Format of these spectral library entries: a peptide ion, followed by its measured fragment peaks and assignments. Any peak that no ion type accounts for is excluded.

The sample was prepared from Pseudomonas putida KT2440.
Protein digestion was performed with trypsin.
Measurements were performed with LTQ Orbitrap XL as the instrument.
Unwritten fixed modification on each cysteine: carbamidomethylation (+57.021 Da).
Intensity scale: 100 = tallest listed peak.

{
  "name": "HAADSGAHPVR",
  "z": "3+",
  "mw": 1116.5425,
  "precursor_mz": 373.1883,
  "peak_mz": [110.072,115.087,143.082,175.120,181.109,209.104,254.654,362.199,371.241,395.168,419.715,455.230,490.751,508.300,539.221,582.265,610.259,723.393],
  "intensity": [100.0,2.3,2.5,11.3,8.6,18.3,9.1,14.4,52.0,4.5,1.1,4.3,4.0,5.5,5.6,5.1,16.7,1.0],
  "label": ["imm(H)","int AA-CO","int AA","y1","a2","b2","y4++","y7++","y3","b4","y8++","y9++","y10++","y4","b6","a7","b7","y7"]
}
Conf.: 0.99

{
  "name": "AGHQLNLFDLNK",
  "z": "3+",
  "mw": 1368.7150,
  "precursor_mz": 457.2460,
  "peak_mz": [110.071,120.081,129.102,130.086,147.112,201.123,229.118,244.130,261.156,263.101,266.124,374.240,394.181,489.267,507.266,604.277,621.310,636.334,734.398,749.412],
  "intensity": [13.8,100.0,38.4,12.9,12.0,10.9,3.2,7.8,43.4,7.4,7.3,27.9,11.5,64.2,16.6,6.7,33.1,49.7,7.4,3.5],
  "label": ["imm(H)","imm(F)","y1-H2O","y1-NH3","y1","int DL-CO","int DL","y2-NH3","y2","int FD","b3","y3","b4","y4","b5","b6-NH3","b6","y5","b7","y6"]
}
Conf.: 0.99